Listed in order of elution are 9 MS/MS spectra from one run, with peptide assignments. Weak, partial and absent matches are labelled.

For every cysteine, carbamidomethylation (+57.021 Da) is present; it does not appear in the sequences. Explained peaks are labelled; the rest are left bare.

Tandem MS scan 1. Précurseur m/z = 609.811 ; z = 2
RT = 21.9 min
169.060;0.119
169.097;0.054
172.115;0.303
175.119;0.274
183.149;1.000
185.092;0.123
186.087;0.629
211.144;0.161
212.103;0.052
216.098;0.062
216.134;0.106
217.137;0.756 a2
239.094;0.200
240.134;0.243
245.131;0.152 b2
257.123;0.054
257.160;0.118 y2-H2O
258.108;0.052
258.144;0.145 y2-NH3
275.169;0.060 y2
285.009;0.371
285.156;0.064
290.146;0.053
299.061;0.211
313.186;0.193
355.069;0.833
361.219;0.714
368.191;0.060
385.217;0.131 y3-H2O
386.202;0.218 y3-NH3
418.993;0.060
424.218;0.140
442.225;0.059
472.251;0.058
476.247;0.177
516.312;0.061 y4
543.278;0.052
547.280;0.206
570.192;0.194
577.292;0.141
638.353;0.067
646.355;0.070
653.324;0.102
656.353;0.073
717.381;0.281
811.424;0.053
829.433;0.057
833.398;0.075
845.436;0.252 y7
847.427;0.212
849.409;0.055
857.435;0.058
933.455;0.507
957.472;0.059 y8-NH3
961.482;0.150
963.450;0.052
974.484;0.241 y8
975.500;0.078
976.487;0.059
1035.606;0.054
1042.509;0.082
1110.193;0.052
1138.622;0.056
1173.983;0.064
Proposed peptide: MLETNNLQQK
Certainty: 80%

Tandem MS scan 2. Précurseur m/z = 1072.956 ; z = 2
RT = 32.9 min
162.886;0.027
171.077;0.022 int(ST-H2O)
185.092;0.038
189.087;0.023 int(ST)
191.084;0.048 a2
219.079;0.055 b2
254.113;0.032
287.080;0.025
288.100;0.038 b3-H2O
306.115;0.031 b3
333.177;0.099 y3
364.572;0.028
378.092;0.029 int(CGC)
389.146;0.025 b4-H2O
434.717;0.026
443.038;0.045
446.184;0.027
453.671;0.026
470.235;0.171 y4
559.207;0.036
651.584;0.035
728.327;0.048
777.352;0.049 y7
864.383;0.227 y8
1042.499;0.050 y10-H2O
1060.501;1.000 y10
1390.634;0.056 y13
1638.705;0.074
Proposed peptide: SMSTTSCGCLPVSGSYHGEK
Certainty: 90%
Molecular formula: C86H137N25O33S3 | Monoisotopic mass: 2143.8973 Da | Termini: one end was not made by the enzyme

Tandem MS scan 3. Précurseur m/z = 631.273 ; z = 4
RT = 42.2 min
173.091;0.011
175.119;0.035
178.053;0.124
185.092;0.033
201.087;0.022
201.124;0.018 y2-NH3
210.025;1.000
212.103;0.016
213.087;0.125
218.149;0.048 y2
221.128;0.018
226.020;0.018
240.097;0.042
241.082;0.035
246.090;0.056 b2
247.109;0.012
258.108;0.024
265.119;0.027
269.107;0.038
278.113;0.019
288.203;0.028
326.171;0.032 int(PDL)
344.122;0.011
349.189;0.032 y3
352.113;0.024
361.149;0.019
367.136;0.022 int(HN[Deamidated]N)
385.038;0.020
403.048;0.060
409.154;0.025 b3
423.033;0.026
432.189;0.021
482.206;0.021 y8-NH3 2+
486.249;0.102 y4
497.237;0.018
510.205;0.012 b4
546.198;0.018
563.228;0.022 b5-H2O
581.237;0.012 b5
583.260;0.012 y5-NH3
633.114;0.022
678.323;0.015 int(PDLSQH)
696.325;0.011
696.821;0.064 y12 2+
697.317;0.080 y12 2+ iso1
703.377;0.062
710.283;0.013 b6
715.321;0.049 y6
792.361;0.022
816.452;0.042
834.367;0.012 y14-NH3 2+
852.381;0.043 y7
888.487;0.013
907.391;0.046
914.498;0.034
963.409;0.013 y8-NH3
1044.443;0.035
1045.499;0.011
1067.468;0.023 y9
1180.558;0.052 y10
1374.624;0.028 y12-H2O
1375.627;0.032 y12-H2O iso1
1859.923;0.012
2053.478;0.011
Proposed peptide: MNYTAEQEYPDLSQHN[Deamidated]NHMAK
Certainty: 55%
Also possible: MNYTAEQEYPDLSQHNN[Deamidated]HMAK - 40%

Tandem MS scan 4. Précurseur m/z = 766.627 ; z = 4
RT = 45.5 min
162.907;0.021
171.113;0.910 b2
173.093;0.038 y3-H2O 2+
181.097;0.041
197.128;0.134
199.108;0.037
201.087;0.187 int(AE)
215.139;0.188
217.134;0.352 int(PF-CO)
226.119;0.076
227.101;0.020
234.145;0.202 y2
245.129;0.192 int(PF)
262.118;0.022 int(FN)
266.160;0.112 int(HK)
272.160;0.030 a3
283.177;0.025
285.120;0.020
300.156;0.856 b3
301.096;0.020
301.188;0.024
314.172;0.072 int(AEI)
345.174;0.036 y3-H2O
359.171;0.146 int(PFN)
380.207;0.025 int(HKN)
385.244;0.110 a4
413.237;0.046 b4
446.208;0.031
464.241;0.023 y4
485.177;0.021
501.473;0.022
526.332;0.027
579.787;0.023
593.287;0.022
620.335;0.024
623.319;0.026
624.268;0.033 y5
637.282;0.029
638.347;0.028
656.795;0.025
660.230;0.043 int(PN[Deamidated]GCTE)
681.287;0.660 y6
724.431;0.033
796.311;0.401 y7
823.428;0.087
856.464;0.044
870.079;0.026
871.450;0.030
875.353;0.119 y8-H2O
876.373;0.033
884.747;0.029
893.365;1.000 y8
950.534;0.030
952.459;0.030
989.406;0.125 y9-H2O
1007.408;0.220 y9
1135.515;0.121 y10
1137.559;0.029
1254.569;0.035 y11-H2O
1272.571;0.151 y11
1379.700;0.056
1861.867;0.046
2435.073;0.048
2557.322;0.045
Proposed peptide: VAEIPFNSTNKYQLSVHKNPN[Deamidated]GCTESK
Certainty: 90%
Molecular formula: C132H207N37O45S | Monoisotopic mass: 3062.4767 Da

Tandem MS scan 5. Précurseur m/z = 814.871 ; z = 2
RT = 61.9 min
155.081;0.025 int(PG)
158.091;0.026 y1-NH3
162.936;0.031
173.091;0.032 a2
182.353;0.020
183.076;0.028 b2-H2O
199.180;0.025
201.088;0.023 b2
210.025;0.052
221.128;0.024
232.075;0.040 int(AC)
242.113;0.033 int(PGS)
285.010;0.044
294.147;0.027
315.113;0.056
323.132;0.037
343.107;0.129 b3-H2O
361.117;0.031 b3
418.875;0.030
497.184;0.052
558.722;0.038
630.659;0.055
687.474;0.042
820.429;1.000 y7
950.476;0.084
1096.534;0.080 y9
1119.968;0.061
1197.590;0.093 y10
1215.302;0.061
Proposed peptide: EACATFEPGSIQYR
Certainty: 90%
Molecular formula: C70H105N19O24S | Monoisotopic mass: 1627.7301 Da

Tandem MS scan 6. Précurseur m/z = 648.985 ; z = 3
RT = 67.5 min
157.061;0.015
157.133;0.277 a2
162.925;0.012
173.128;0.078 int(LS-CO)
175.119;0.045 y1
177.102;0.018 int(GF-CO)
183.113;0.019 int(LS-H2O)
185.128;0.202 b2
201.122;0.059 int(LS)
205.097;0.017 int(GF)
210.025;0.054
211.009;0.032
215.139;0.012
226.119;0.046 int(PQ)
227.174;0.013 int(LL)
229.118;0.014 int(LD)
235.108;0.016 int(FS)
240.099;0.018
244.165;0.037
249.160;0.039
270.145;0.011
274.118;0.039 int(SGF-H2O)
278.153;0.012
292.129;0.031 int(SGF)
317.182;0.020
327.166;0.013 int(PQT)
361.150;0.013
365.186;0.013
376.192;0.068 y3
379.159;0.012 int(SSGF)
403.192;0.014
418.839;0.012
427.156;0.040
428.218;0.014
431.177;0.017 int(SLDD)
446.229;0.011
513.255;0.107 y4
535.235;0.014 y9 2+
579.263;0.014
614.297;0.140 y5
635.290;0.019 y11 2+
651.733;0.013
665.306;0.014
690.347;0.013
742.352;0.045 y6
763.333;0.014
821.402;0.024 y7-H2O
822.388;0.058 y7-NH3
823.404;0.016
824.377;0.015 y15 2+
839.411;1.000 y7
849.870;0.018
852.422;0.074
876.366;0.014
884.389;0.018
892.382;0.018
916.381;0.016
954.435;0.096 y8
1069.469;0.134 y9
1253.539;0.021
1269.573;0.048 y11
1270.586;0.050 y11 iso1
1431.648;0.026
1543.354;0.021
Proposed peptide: ALLSSGFSLDDPQTHSNR
Certainty: 99%
Molecular formula: C82H129N25O30 | Monoisotopic mass: 1943.9337 Da | Termini: one end was not made by the enzyme

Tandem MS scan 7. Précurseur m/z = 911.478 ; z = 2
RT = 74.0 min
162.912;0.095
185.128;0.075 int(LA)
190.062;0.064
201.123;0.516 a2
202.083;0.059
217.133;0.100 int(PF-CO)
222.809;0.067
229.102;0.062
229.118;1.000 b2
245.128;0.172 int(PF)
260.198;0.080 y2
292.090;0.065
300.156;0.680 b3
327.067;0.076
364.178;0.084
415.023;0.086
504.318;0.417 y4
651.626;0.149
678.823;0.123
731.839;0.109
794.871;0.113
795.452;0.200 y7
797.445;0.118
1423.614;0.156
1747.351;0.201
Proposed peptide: DLAIQTGVDNPGHPFIK
Certainty: 90%
Molecular formula: C82H128N22O25 | Monoisotopic mass: 1820.9421 Da | Termini: one end was not made by the enzyme

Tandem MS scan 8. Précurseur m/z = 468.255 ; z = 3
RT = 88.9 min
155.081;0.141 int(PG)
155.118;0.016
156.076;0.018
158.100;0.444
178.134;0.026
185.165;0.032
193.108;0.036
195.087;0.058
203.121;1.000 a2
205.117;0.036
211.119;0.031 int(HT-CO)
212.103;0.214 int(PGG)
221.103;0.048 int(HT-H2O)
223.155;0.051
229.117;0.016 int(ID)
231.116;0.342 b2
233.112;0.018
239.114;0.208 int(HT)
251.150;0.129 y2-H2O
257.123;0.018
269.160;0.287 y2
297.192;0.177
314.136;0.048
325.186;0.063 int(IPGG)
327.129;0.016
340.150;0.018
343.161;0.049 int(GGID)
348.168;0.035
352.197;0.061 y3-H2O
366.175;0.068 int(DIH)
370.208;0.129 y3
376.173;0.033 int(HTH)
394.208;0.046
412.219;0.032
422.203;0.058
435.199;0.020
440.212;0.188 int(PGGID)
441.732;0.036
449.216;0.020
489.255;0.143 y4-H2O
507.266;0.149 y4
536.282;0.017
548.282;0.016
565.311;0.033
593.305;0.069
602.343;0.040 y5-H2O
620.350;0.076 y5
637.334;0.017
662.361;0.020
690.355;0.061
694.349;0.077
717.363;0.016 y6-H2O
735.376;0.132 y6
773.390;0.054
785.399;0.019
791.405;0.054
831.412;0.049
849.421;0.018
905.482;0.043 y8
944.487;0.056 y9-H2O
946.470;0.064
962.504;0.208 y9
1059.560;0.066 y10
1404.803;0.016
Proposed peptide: MVIPGGIDIHTHL
Certainty: 99%
Molecular formula: C63H103N17O17S | Monoisotopic mass: 1401.7439 Da | Termini: one end was not made by the enzyme

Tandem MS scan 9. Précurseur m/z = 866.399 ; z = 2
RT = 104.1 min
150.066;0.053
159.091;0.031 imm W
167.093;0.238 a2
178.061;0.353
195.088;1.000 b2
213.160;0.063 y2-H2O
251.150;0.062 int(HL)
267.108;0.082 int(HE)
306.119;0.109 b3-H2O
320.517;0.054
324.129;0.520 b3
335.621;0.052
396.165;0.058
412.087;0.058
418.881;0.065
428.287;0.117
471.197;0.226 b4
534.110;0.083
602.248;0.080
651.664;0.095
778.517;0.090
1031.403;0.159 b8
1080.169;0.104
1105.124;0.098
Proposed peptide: GHEFMWNEHLGYVL
Certainty: 85%
Molecular formula: C81H110N20O21S | Monoisotopic mass: 1730.7875 Da | Termini: one end was not made by the enzyme

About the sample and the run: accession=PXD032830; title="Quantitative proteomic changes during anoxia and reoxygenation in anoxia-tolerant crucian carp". The study asks how the proteome of the anoxia-tolerant crucian carp responds to anoxia and reoxygenation. Brain, heart and liver from fish kept in normoxia, five days of anoxia, or five days of anoxia plus one day of reoxygenation (six fish per group) were analysed by label-free proteomics. Tissue lysis, acetone precipitation, reduction and alkylation, trypsin digestion, ZipTip C18 cleanup; nano-LC on a 50 cm PepMap C18 column with a Q Exactive, data-dependent top-10 HCD, label-free quantification. Sample conditions: organism: Carassius carassius. The peptides come from proteins digested with trypsin. These spectra were measured on Q Exactive.